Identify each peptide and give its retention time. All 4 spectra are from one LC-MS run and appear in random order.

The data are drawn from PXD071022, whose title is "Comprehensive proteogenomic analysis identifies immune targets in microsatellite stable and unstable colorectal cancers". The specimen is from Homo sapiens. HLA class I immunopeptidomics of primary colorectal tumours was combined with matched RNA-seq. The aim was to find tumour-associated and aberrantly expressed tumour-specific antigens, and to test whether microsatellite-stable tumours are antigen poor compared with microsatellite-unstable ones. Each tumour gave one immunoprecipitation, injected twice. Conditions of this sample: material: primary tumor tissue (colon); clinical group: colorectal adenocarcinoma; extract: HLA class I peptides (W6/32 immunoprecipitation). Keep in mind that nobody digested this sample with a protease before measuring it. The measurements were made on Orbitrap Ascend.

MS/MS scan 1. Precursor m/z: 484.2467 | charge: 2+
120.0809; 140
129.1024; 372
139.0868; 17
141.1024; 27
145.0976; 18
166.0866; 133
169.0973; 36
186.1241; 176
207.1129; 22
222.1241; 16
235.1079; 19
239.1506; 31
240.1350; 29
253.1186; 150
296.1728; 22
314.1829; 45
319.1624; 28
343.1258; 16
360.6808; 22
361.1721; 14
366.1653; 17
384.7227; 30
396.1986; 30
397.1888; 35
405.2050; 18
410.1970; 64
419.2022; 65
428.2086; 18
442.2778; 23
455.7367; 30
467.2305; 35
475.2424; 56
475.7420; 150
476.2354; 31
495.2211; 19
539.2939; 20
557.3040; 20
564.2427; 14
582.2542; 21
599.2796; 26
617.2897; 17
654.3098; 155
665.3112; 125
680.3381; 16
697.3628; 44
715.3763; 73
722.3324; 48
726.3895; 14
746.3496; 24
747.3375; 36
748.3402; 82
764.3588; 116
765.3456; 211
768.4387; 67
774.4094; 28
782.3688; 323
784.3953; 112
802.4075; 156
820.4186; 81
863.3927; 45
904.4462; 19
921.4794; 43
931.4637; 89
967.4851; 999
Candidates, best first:
#1 GKQKDGTSF, probability 99%
Peak labels:
y1+	166.09
y2+	253.12
y6+	654.31
y7+	782.37
y8++	455.74
b2+	186.12
b3+	314.18
b4+	442.28
b5+	557.30
b7+	715.38
b8+	802.41
y2-H2O+	235.11
y7-H2O+	764.36
y7-NH3+	765.35
b2-NH3+	169.10
b3-H2O+	296.17
b5-H2O+	539.29
b7-H2O+	697.36
b8-H2O+	784.40
a8+	774.41
parent-H2O++	475.24
parent+	967.49
immonium F	120.08
tR = 15.1 min

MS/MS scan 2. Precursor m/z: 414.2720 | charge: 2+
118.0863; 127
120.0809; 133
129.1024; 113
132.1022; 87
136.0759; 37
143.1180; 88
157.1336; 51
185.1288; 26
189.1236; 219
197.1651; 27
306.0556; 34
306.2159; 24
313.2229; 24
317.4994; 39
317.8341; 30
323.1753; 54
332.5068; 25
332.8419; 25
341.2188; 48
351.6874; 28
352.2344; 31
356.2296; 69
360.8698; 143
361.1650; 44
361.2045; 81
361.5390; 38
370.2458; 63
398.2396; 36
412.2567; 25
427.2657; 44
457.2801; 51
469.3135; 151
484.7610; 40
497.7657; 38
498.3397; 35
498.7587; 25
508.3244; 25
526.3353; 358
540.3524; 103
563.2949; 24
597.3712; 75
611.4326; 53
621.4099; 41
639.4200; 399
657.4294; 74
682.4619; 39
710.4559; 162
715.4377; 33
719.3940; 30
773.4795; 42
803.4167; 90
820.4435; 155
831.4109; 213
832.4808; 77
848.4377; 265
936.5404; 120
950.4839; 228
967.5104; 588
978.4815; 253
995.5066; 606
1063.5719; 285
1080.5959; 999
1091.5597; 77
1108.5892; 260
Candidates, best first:
#1 GLKAGVIAV, probability 99%
Peak labels:
y1+	118.09
y2+	189.12
y7+	657.43
b4+	370.25
b5+	427.27
b6+	526.34
b7+	639.42
b8+	710.46
b4-H2O+	352.23
b6-H2O+	508.32
b7-H2O+	621.41
a2+	143.12
a6+	498.34
a8+	682.46
int. LKA	313.22
int. AGVI	341.22
int. KAGV	356.23
tR = 63.6 min

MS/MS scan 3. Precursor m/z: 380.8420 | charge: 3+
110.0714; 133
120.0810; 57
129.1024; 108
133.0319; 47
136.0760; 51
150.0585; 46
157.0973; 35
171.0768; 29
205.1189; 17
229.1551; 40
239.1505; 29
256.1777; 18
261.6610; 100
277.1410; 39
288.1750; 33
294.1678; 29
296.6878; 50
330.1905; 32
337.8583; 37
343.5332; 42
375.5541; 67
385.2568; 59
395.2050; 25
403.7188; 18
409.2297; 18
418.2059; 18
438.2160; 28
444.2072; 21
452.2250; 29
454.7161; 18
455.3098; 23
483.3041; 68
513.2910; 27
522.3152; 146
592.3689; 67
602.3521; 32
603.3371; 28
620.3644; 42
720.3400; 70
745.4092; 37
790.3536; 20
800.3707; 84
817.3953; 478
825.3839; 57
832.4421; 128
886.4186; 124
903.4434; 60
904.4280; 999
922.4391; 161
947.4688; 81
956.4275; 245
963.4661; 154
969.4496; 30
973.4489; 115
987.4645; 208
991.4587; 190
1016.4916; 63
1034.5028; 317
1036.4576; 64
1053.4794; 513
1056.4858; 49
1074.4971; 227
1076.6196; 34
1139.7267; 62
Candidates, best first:
#1 SPYRREDSM, probability 99%
Peak labels:
y1+	150.06
y7+	956.43
y8+	1053.48
b6++	395.21
b7+	904.43
b8+	991.46
y8-NH3+	1036.46
b7-H2O+	886.42
b7-NH3++	444.21
b8-H2O+	973.45
a2+	157.10
a8+	963.47
int. PYRRED	817.40
immonium Y	136.08
tR = 20.0 min

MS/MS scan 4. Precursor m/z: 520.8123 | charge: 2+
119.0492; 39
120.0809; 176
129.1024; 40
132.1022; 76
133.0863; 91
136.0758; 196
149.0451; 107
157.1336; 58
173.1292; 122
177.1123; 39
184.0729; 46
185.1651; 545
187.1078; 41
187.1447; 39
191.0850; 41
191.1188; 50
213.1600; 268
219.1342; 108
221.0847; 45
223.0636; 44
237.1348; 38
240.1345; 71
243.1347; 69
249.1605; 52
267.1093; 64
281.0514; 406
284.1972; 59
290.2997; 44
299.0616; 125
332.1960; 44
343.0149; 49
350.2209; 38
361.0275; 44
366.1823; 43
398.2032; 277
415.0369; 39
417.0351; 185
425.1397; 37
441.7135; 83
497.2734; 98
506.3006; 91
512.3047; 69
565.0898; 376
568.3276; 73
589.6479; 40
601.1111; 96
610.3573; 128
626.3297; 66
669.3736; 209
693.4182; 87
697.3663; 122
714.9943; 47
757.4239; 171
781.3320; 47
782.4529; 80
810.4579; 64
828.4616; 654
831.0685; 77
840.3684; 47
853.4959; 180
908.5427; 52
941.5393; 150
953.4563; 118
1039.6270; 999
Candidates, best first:
#1 VLAFLVHEL, probability 99%
Peak labels:
y1+	132.10
y3+	398.20
y4+	497.27
y5+	610.36
y6+	757.42
y7+	828.46
y8+	941.54
b2+	213.16
b3+	284.20
y2-H2O+	243.13
y4-H2O++	240.13
y7-H2O+	810.46
a2+	185.17
int. LAF	332.20
int. LVH	350.22
immonium F	120.08
tR = 110.6 min